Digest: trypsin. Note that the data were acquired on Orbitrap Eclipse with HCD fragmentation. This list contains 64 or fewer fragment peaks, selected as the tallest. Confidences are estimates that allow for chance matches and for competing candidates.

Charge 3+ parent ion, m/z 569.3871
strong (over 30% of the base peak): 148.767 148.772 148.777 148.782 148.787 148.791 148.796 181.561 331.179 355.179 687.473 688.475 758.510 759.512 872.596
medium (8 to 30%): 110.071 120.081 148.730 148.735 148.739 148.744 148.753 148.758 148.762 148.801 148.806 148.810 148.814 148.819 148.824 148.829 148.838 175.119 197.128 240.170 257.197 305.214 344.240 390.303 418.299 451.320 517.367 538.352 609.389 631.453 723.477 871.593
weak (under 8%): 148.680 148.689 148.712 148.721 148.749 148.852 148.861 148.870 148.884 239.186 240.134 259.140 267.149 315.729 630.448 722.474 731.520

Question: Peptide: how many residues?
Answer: A total of 11 residues.

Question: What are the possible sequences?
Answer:
1) [+304.2071]-IVLGAILLASK[+304.2071] (prob. 0.99)

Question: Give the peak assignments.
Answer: 451.320: y1, 538.352: y2, 609.389: y3, 722.474: y4, 418.299: b1, 517.367: b2, 630.448: b3, 687.473: b4, 758.510: b5, 871.593: b6, 390.303: a1, 305.214: tag ion

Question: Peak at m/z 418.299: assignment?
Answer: m/z 418.299 is assigned as b1, that is, the first residue (I), charge 1+.

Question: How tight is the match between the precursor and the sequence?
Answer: Error in ppm: +1.9 (calculated m/z 569.3860).

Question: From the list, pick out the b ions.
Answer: b1, b2, b3, b4, b5 and b6.